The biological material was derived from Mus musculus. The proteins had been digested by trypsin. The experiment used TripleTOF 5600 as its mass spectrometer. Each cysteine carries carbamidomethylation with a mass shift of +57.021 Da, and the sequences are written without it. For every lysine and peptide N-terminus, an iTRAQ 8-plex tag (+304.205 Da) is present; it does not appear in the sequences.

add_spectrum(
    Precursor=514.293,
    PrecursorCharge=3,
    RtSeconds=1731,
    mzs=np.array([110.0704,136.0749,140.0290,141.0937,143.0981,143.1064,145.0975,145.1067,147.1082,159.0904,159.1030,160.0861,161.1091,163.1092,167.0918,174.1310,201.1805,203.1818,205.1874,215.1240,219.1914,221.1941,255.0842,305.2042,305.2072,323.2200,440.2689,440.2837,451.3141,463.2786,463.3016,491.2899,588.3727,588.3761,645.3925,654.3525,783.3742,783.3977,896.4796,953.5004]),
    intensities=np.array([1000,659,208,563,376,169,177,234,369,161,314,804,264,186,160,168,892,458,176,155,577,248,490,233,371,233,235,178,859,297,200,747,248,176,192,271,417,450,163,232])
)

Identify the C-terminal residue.
Lysine, symbol K.

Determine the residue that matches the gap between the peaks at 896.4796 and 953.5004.
The interval measures 57.0208 and matches glycine (G), residue mass 57.0215.

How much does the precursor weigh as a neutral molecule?
From (m/z − 1.00728) × 3 we get 1539.857 Da.

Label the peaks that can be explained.
y1 +K 451.3141
y2 +H 588.3761
y3 +G 645.3925
b1 +W 491.2899
b2 +Y 654.3525
b3 +E 783.3977
b4 +L 896.4796
b5 +G 953.5004
imm(H) 110.0704
imm(Y) 136.0749
imm(W) 159.0904

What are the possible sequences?
WYELGHK (99%)

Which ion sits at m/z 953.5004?
The ion observed at m/z 953.5004 is b5. It represents the first 5 residues (WYELG), charge 1+.

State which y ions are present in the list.
y1, y2 and y3.

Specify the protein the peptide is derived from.
Aspartyl/asparaginyl beta-hydroxylase (Asph, Q8BSY0), residues 529 to 535.

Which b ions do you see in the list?
b1, b2, b3, b4 and b5.